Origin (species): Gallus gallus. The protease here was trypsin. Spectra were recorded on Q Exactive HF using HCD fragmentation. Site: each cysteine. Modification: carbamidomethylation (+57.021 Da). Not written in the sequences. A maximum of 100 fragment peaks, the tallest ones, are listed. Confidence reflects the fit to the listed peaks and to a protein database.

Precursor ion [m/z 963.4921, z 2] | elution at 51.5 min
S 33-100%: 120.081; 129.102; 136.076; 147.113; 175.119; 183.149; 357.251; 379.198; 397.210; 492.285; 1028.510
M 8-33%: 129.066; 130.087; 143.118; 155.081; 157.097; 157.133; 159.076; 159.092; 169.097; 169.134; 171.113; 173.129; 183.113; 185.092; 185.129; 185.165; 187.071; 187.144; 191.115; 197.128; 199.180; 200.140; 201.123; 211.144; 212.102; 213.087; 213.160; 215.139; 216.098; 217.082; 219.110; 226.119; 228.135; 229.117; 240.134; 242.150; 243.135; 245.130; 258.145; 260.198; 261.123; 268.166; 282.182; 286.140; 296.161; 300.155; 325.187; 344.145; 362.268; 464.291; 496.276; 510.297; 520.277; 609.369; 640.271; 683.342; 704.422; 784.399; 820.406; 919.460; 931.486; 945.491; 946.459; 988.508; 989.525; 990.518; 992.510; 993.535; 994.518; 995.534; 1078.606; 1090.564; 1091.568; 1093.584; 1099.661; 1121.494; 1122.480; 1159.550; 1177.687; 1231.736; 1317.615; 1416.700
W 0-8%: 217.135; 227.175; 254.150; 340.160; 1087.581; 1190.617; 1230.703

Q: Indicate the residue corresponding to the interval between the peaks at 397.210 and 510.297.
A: With a residue mass of 113.084, leucine or isoleucine (L/I) matches the gap of 113.087.

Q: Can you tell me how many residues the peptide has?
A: 17 residues long.

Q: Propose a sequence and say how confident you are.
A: [-17.0265]-QALTIVGTMPFTYMLEK (99%)

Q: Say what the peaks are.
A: y1 at 147.113 | y4 at 520.277 | y5 at 683.342 | y6 at 784.399 | y8 at 1028.510 | y9 at 1159.550 | y11 at 1317.615 | y12 at 1416.700 | b3 at 296.161 | b4 at 397.210 | b5 at 510.297 | b6 at 609.369 | b10 at 995.534 | y1-H2O at 129.102 | y1-NH3 at 130.087 | y2-H2O at 258.145 | b4-H2O at 379.198 | b5-H2O at 492.285 | a2 at 155.081 | a3 at 268.166 | imm(F) at 120.081 | imm(Y) at 136.076